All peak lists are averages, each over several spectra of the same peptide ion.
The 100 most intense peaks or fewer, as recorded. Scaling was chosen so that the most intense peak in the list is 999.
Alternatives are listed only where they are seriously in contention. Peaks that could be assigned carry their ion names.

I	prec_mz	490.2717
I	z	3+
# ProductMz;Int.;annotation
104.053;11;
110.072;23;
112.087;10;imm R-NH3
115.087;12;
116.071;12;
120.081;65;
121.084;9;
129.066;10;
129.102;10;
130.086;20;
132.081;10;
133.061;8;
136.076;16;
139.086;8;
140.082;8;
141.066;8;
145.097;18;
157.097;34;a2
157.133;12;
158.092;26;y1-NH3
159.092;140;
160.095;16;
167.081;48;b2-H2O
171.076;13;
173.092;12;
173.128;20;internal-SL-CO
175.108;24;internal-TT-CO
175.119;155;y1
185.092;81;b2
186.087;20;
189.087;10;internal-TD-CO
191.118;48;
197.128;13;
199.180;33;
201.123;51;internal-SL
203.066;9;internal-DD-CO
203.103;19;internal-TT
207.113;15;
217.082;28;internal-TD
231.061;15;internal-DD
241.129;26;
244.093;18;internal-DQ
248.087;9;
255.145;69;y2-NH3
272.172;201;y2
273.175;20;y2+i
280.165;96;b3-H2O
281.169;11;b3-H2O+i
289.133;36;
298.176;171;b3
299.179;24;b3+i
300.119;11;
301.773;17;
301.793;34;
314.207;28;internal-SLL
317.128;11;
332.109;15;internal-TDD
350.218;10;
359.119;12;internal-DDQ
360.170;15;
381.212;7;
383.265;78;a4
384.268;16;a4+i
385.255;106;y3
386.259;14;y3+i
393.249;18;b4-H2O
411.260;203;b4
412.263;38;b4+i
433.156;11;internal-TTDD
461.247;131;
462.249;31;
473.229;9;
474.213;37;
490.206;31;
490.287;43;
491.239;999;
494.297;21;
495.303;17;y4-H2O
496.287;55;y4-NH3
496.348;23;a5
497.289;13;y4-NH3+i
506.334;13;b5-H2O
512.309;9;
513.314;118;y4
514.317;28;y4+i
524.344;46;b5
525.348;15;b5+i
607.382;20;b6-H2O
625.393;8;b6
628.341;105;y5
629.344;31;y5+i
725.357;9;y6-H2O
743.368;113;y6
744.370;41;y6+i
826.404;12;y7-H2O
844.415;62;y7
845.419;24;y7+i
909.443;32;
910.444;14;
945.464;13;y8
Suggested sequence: PSLLITTDDQLPR 99%
Mods: none
Theoretical neutral mass: 1467.7933 Da
Source protein: Enterobactin synthase component F (entF, P11454)
Order not fixed by the main ion series: P1-S2

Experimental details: The specimen is from Escherichia coli. Note that fragmentation was by HCD.